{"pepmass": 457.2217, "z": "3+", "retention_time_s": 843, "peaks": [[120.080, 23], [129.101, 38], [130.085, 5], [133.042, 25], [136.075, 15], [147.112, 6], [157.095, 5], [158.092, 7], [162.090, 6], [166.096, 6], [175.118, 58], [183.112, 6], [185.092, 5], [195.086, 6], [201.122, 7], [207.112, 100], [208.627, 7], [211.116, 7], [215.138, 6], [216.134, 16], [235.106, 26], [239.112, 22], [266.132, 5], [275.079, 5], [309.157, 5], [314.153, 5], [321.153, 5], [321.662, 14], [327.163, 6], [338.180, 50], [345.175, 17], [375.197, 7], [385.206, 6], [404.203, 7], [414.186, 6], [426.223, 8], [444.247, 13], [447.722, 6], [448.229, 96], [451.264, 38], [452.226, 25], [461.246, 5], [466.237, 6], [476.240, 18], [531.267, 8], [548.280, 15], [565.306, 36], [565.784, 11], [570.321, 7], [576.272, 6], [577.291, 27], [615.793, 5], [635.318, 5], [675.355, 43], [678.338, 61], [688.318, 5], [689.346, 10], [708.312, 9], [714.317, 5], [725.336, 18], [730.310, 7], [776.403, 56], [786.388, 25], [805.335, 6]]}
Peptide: SKEVSNC(+57.02)NLYR
Probability correct: 99%
Theoretical neutral mass: 1368.6456 Da | Error: -1.7 ppm | Matched intensity: 30% | Protein: Endoribonuclease dcr-1 (dcr-1, P34529) | Position in protein: 1448-1458 | Protein's organism: Caenorhabditis elegans | Neutral mass: 1368.643 Da
Assigned peaks: imm C(cam) (133.042), imm Y (136.075), y(1)-NH3 (158.092), y(1) (175.118), b(2) (216.134), b(6)-H2O²⁺ (314.153), y(2)-NH3 (321.153), b(3)-H2O (327.163), y(2) (338.180), b(3) (345.175), b(4) (444.247), y(3) (451.264), y(4)-NH3 (548.280), y(4) (565.306), y(5)-NH3 (708.312), y(5) (725.336)

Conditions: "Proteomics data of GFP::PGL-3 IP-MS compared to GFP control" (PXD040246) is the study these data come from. The analysed material came from Caenorhabditis elegans. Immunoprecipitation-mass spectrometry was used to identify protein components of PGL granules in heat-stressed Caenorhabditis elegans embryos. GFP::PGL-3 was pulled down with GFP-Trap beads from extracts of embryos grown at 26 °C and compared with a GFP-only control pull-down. Conditions of this sample: material: embryos; treatment: heat stress (26 °C); extract: GFP-Trap immunoprecipitation. Digestion was done with trypsin. Instrument: Orbitrap Exploris 480, HCD.